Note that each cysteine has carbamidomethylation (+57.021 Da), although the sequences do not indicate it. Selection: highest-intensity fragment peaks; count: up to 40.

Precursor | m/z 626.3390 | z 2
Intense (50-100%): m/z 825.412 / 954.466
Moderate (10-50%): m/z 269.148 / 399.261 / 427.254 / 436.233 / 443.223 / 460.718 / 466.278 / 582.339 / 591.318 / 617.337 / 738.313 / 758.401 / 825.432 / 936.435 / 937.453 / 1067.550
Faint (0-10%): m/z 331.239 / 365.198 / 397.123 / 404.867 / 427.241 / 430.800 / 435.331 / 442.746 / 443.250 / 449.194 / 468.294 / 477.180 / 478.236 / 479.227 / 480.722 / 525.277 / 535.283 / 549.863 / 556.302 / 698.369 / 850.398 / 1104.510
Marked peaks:
y3: 331.239
a4: 399.261
b4: 427.254
y4: 468.294
y10-H2O++: 525.277
b5: 556.302
y6: 582.339
precursor-H2O++: 617.337
y8: 825.412
y9-H2O: 936.435
y9-NH3: 937.453
y9: 954.466
y10: 1067.550
Candidate peptides:
- ALIEENGGHIAK (confidence 99%)
Formula: C54H90N16O18 | Precursor error: +1.2 ppm | Intensity explained: 52% | Cleavages seen: 7 of 11 | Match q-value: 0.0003 | Measured neutral mass: 1250.663 Da | Order not shown by the fragments: A1-L2, I10-K12

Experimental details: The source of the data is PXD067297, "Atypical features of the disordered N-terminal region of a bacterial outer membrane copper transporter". Species: Caulobacter vibrioides NA1000. Sample conditions: strain: NA1000; medium: PYE. The proteins underwent trypsin digestion. Source instrument: timsTOF Pro.